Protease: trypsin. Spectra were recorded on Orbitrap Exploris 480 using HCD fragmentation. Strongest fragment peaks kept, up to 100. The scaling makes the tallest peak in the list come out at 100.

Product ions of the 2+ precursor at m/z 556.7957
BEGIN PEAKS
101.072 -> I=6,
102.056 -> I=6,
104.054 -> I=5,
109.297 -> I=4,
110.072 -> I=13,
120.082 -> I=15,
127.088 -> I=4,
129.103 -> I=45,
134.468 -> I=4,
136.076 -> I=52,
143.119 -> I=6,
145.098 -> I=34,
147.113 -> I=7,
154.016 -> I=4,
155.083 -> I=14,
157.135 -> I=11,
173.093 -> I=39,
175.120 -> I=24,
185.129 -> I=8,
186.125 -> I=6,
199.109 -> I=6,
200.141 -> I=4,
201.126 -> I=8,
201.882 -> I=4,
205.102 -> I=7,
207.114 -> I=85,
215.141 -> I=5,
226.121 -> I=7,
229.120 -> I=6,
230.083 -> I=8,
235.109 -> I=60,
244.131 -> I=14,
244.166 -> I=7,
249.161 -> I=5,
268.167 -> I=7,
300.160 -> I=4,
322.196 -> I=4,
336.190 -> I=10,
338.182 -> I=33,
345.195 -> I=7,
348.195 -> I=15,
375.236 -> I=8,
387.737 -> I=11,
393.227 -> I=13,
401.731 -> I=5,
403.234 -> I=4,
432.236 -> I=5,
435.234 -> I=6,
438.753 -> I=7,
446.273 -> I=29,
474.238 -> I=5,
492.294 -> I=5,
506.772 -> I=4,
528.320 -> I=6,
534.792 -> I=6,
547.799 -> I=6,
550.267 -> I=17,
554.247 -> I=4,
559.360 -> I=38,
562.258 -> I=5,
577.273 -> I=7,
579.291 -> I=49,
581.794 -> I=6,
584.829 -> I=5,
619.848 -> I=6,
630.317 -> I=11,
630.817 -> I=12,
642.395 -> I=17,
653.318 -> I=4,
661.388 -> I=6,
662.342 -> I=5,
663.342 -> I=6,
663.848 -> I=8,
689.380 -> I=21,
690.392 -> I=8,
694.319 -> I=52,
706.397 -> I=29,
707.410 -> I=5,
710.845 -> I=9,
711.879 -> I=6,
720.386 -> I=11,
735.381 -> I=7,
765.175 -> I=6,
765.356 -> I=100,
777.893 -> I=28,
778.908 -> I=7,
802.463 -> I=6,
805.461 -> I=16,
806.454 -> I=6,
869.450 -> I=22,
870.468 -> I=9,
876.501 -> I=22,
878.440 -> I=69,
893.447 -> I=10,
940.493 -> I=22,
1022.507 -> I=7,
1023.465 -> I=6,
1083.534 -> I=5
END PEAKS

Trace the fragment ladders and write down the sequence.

The precursor is at m/z 556.7957, its charge is 2+, and its neutral mass is 1111.577 Da.

With water plus a proton (19.018) as the starting point, the y ladder from the C-terminus reads:
y1 175.120: +156.102 = R
y3 375.236: +200.116 = a mass that would fit L/I + S, or T + V
y4 446.273: +71.037 = A
y5 559.360: +113.087 = L/I
y6 706.397: +147.037 = M(+15.99)
y7 869.450: +163.053 = Y
y8 940.493: +71.043 = A
Interval from the last y ion to the full peptide (MH+): 172.09 = a mass that would fit A + T

b ladder (N-terminus first), start = proton (1.007):
b2 173.093: +172.086 = a mass that would fit A + T
b3 244.131: +71.038 = A

So far the sequence reads <gap 172.086>AYM(ox)LA<gap 200.116>R, with masses in place of the unread parts. L = Leu or Ile.

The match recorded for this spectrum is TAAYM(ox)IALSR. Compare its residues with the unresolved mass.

172.086 = TA (calculated 172.085)
200.116 = LS (calculated 200.116)
Total: 1111.570 Da calculated, 1111.577 Da from the precursor.

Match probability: 0.99
Labelled peaks:
104.054 → immonium M
136.076 → immonium Y
145.098 → a2
155.083 → b2-H2O
173.093 → b2
175.120 → y1
226.121 → b3-H2O
244.131 → b3
375.236 → y3
403.234 → y7-CH4SO++
435.234 → y7++
446.273 → y4
547.799 → precursor-H2O++
559.360 → y5
642.395 → y6-CH4SO
689.380 → y6-NH3
706.397 → y6
805.461 → y7-CH4SO
869.450 → y7
876.501 → y8-CH4SO
940.493 → y8
Probably mixed in: AYLADGEAFR (2+, m/z 556.77): b2 235.109, b3 348.195, y3 393.227, y5 579.291, y6 694.319, y7 765.356, y8 878.440